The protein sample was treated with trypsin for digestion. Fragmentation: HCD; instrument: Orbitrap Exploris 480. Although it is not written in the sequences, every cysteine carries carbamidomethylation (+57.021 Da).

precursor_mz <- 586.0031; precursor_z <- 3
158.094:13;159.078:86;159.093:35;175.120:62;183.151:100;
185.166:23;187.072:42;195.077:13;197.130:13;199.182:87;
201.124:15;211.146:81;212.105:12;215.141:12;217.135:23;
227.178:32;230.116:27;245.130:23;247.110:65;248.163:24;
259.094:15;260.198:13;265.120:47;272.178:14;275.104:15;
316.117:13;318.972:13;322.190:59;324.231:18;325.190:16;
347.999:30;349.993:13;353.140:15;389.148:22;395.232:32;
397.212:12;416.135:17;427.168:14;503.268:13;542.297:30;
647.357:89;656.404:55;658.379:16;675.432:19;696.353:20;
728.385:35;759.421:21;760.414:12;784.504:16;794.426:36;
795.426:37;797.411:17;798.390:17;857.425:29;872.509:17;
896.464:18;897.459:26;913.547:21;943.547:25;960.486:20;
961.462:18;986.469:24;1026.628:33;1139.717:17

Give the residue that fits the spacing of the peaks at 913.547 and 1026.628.
They sit 113.081 apart, and that matches leucine or isoleucine (L/I) (residue mass 113.084).

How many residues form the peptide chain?
Number of residues: 15.

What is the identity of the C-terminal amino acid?
K = lysine.

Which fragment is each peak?
260.198 -> y2+; 656.404 -> y6+; 784.504 -> y7+; 913.547 -> y8+; 1026.628 -> y9+; 1139.717 -> y10+; 675.432 -> y12++; 275.104 -> b2-H2O+; 389.148 -> b3-H2O+; 542.297 -> b9-NH3++; 265.120 -> a2+

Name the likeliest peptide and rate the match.
EYNPLILEKPGELLK - firm